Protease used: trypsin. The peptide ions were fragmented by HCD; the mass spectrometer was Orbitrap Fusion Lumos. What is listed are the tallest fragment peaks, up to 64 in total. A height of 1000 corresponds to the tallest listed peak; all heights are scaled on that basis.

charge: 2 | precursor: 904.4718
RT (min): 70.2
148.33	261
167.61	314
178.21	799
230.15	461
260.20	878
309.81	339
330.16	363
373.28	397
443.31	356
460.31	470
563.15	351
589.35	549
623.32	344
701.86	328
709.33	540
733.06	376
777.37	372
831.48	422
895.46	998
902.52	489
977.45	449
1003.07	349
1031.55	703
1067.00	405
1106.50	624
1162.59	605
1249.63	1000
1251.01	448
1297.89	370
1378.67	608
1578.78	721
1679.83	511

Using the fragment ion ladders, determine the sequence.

The precursor ion at m/z 904.4718 carries charge 2+, so its neutral mass is 1806.929 Da.

y series (read from the C-terminus; start 19.018, water plus a proton):
y2 260.20: +241.18 = a gap that may be K + L/I (this step gives no order)
y3 373.28: +113.08 = L/I
y4 460.31: +87.03 = S
y5 589.35: +129.04 = E
y7 831.48: +242.13 = a gap that may be E + L/I, or K + N (this step gives no order)
y8 902.52: +71.04 = A
y9 1031.55: +129.03 = E
y10 1162.59: +131.04 = M
y11 1249.63: +87.04 = S
y12 1378.67: +129.04 = E
y14 1578.78: +200.11 = a gap that may be L/I + S, or T + V (this step gives no order)
y15 1679.83: +101.05 = T
From: last y ion; to: whole peptide (MH+); difference: 128.11 = K

b ions read from the N-terminal end; the starting point is a proton (1.007):
b2 230.15: +229.14 = a gap that may be K + T (this step gives no order)
b? 777.37: +547.22 = an unassigned stretch
b? 977.45: +200.08 = a gap that may be A + E (this step gives no order)
b? 1106.50: +129.05 = E

b 1106.50 plus y 589.35 differs from the neutral mass plus two protons by 113.09 = L/I

The steps fix KT<200.11>ESMEAELESL<241.18>, where a mass stands for residues that they leave open. Leu and Ile weigh the same, so both are written L.

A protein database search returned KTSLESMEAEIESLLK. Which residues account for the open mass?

SL weighs 200.116, for the gap of 200.11.
LK weighs 241.179, for the gap of 241.18.
Calculated mass 1806.928 Da; observed 1806.929 Da.

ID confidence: near certain, 99%
Annotation: b2 = 230.15, y2 = 260.20, internal SLE = 330.16, y3 = 373.28, y4 = 460.31, y5 = 589.35, b13-H2O 2+ = 709.33, b7 = 777.37, y7 = 831.48, precursor-H2O 2+ = 895.46, y8 = 902.52, b9 = 977.45, y9 = 1031.55, b10 = 1106.50, y10 = 1162.59, y11 = 1249.63, y12 = 1378.67, y14 = 1578.78, y15 = 1679.83